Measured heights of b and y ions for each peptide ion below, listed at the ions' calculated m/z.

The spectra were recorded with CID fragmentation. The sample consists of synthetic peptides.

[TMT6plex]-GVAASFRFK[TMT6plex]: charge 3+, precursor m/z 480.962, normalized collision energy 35
- 262.176;6 y2++
- 287.192;16 b1
- 340.226;3 y3++
- 376.276;54 y1
- 386.260;14 b2
- 413.760;10 y4++
- 457.297;30 b3
- 459.772;53 b7++
- 492.795;3 y6++
- 523.344;100 y2
- 528.334;56 b4
- 533.306;14 b8++
- 577.848;13 y8++
- 615.366;50 b5
- 679.445;1 y3
- 762.435;9 b6
- 913.546;1 y5
- 984.583;1 y6
- 1055.620;1 y7

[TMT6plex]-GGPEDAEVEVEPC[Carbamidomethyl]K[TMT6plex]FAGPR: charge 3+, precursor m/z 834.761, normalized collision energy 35
- 272.172;2 y2
- 274.153;2 y5++
- 287.192;3 b1
- 329.193;7 y3
- 344.213;7 b2
- 400.230;4 y4
- 441.266;2 b3
- 452.782;2 y6++
- 532.797;3 y7++
- 547.299;7 y5
- 570.308;10 b4
- 581.324;100 y8++
- 645.845;18 y9++
- 685.335;61 b5
- 695.379;36 y10++
- 756.373;18 b6
- 759.900;14 y11++
- 809.435;28 y12++
- 873.956;6 y13++
- 885.415;45 b7
- 904.557;1 y6
- 909.474;67 y14++
- 966.988;14 y15++
- 978.493;4 b14++
- 984.484;14 b8
- 1031.509;5 y16++
- 1052.027;6 b15++
- 1064.587;6 y7
- 1080.036;40 y17++
- 1087.546;7 b16++
- 1108.546;11 y18++
- 1113.526;23 b9
- 1116.056;6 b17++
- 1161.640;42 y8
- 1164.583;17 b18++
- 1212.595;8 b10
- 1290.683;15 y9
- 1341.637;19 b11
- 1389.751;6 y10
- 1438.690;6 b12
- 1518.794;6 y11

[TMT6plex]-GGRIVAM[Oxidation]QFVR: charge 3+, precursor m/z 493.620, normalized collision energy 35
- 175.119;25 y1
- 465.773;25 b7++
- 529.803;25 b8++
- 603.337;50 b9++
- 652.871;100 b10++

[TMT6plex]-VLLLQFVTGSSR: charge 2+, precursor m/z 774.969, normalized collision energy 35
- 262.151;1 y2
- 329.239;58 b1
- 349.183;2 y3
- 377.198;1 y7++
- 406.204;8 y4
- 442.323;68 b2
- 507.252;20 y5
- 554.311;7 y10++
- 555.407;84 b3
- 606.321;17 y6
- 668.491;51 b4
- 753.389;66 y7
- 796.549;48 b5
- 881.448;57 y8
- 943.618;34 b6
- 994.532;79 y9
- 1042.686;34 b7
- 1107.616;65 y10
- 1143.734;15 b8
- 1200.755;3 b9
- 1220.700;100 y11
- 1287.787;4 b10
- 1374.819;4 b11

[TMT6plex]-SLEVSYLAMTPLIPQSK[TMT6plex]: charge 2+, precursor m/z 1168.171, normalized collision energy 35
- 376.276;3 y1
- 430.286;2 b2
- 463.308;6 y2
- 559.329;11 b3
- 591.366;1 y3
- 658.397;11 b4
- 688.419;100 y4
- 745.429;10 b5
- 801.503;8 y5
- 908.493;16 b6
- 914.587;2 y6
- 1011.640;64 y7
- 1021.577;37 b7
- 1092.614;52 b8
- 1112.688;27 y8
- 1223.654;30 b9
- 1243.728;16 y9
- 1314.765;18 y10
- 1324.702;55 b10
- 1427.849;8 y11
- 1534.839;8 b12
- 1590.913;3 y12
- 1647.923;19 b13
- 1677.945;4 y13
- 1777.013;2 y14

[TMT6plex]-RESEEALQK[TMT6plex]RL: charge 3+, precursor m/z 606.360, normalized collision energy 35
- 366.198;5 b4++
- 386.271;8 b1
- 387.263;5 y4++
- 430.719;8 b5++
- 443.805;3 y5++
- 466.238;8 b6++
- 479.324;100 y6++
- 515.314;5 b2
- 522.780;5 b7++
- 543.845;41 y7++
- 586.809;82 b8++
- 602.346;3 b3
- 645.461;3 y3
- 651.883;15 y9++
- 716.404;26 y10++
- 731.389;18 b4
- 765.438;8 b9++
- 773.519;10 y4
- 843.489;5 b10++
- 860.431;26 b5
- 886.604;3 y5

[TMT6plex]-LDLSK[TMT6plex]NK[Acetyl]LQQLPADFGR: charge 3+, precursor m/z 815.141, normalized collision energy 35
- 343.254;6 b1
- 379.209;68 y3
- 458.281;35 b2
- 494.236;7 y4
- 508.331;7 b5++
- 565.273;10 y5
- 571.365;6 b3
- 650.405;45 b7++
- 658.397;4 b4
- 662.326;57 y6
- 706.948;35 b8++
- 770.977;58 b9++
- 775.410;18 y7
- 835.006;81 b10++
- 891.548;100 b11++
- 893.512;7 y13++
- 903.468;11 y8
- 937.028;11 y14++
- 940.074;3 b12++
- 975.593;8 b13++
- 993.570;61 y15++
- 1015.655;8 b5
- 1031.527;15 y9
- 1033.107;73 b14++
- 1051.084;23 y16++
- 1106.641;3 b15++
- 1129.698;4 b6
- 1135.151;14 b16++
- 1144.611;53 y10
- 1299.804;3 b7
- 1314.716;3 y11
- 1412.888;5 b8
- 1428.759;3 y12
- 1540.946;2 b9

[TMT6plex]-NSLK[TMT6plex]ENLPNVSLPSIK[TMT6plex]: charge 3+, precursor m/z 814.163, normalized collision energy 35
- 337.226;2 y4++
- 344.213;2 b1
- 376.276;9 y1
- 431.245;1 b2
- 451.297;2 b4++
- 489.360;4 y2
- 515.818;6 b5++
- 544.329;1 b3
- 572.840;24 b6++
- 576.392;5 y3
- 592.366;2 y9++
- 629.382;39 b7++
- 648.908;1 y10++
- 673.445;100 y4
- 677.908;4 b8++
- 734.930;20 b9++
- 770.451;10 y12++
- 784.464;26 b10++
- 786.529;14 y5
- 827.980;21 b11++
- 873.561;22 y6
- 884.522;26 b12++
- 901.587;2 b4
- 933.048;1 b13++
- 949.080;2 y13++
- 972.629;4 y7
- 976.565;3 b14++
- 1005.622;1 y14++
- 1030.630;2 b5
- 1033.107;2 b15++
- 1049.138;4 y15++
- 1086.672;2 y8
- 1144.673;7 b6
- 1183.725;21 y9
- 1257.757;13 b7
- 1296.809;2 y10
- 1410.852;2 y11
- 1468.852;1 b9
- 1768.037;1 b12

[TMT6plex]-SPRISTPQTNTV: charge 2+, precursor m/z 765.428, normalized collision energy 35
- 317.202;12 b1
- 414.255;1 b2
- 434.225;2 y4
- 436.264;3 b6++
- 548.819;17 b8++
- 570.356;6 b3
- 599.343;20 b9++
- 607.330;6 y11++
- 656.365;100 b10++
- 659.336;30 y6
- 683.440;7 b4
- 706.888;99 b11++
- 770.472;2 b5
- 871.520;26 b6
- 1096.631;18 b8
- 1197.679;10 b9
- 1213.654;24 y11
- 1311.722;4 b10

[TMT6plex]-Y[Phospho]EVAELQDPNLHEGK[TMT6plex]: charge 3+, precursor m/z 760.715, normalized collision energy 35
- 350.203;9 y4++
- 376.276;16 y1
- 406.745;5 y5++
- 433.297;24 y2
- 463.766;4 y6++
- 473.200;44 b1
- 512.293;100 y7++
- 562.340;29 y3
- 569.806;4 y8++
- 602.242;4 b2
- 633.836;3 y9++
- 690.378;12 y10++
- 699.399;28 y4
- 701.311;12 b3
- 772.348;7 b4
- 790.418;5 y12++
- 812.483;6 y5
- 839.952;3 y13++
- 859.903;12 b12++
- 901.391;16 b5
- 904.473;4 y14++
- 924.424;11 b13++
- 926.526;2 y6
- 1014.475;11 b6
- 1023.578;8 y7
- 1138.605;4 y8
- 1142.533;9 b7
- 1257.560;57 b8
- 1266.664;1 y9
- 1581.740;2 b11

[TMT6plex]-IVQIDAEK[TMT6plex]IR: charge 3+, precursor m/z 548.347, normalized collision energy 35
- 175.119;3 y1
- 323.234;9 y3++
- 343.254;4 b1
- 423.274;100 y5++
- 442.323;5 b2
- 480.787;1 y6++
- 570.381;8 b3
- 601.359;1 y8++
- 650.893;6 y9++
- 678.419;8 b8++
- 683.465;2 b4
- 734.961;8 b9++
- 798.492;34 b5
- 845.541;1 y5
- 960.568;1 y6
- 998.572;2 b7

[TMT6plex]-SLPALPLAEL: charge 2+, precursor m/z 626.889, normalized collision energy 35
- 261.145;3 y2
- 332.182;2 y3
- 430.286;9 b2
- 542.318;65 y5
- 598.376;11 b4
- 655.403;6 y6
- 711.460;100 b5
- 823.492;7 y8
- 921.597;11 b7
- 992.634;18 b8

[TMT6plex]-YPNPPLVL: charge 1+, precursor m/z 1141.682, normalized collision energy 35
- 393.234;14 b1
- 441.307;2 y4
- 490.286;2 b2
- 538.360;100 y5
- 604.329;43 b3
- 652.403;1 y6
- 701.382;9 b4
- 749.456;74 y7
- 798.435;1 b5
- 911.519;32 b6
- 1010.587;91 b7